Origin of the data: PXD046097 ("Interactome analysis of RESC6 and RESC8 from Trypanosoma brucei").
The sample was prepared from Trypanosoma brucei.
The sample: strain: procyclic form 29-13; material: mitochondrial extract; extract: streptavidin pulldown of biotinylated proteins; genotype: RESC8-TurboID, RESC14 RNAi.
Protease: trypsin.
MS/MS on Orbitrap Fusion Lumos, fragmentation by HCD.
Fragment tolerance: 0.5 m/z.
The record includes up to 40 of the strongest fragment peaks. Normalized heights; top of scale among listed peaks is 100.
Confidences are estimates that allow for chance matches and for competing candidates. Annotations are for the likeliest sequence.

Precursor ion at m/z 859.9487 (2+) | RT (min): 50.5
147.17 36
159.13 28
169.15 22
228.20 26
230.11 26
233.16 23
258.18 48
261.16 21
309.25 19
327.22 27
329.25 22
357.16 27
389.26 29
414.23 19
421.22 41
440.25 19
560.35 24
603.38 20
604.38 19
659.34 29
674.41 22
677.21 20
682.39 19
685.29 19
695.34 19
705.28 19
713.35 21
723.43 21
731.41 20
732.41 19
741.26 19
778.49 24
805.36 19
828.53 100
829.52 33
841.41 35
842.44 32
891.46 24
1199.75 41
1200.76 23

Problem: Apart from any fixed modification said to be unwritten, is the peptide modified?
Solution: Yes, namely carbamidomethylation on C3.

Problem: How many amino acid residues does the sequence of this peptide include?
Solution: A total of 15 residues.

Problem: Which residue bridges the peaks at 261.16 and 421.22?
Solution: Observed 160.06, residue mass 160.03, matched to cysteine (C) with carbamidomethylation.

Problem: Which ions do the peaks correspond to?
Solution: 147.17 y1+; 389.26 y3+; 603.38 y5+; 731.41 y6+; 828.53 y7+; 1199.75 y11+; 778.49 y14++; 261.16 b2+; 421.22 b3+; 891.46 b8+; 258.18 y2-H2O+; 674.41 b6-NH3+; 233.16 a2+; 829.52 y7+ M+1; 1200.76 y11+ M+1

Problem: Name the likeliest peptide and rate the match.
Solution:
  YPC[+57.0215]VGNTVPQTLLEK (prob. 99%)